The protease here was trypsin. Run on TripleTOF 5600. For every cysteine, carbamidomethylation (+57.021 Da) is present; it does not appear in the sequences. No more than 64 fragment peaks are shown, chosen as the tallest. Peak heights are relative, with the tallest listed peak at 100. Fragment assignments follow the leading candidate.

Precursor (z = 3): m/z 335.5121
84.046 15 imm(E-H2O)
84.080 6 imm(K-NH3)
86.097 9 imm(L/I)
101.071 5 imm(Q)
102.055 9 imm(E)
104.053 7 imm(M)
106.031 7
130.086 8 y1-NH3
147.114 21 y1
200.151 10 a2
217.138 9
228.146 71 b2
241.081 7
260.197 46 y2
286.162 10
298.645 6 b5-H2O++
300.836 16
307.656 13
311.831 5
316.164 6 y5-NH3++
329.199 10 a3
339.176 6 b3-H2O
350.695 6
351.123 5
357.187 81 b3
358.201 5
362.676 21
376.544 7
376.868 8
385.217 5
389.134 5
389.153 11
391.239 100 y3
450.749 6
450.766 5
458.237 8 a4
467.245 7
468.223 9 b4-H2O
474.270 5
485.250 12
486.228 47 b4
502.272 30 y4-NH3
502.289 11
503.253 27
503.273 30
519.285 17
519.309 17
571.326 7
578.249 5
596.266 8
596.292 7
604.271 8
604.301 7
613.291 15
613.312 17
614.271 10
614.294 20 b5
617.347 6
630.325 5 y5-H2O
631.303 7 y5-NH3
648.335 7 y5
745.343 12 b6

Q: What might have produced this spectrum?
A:
1) RAEEQMLK - very high

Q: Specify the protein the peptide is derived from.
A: Eukaryotic translation initiation factor 3 subunit A (EIF3A, Q14152), residues 817 to 824.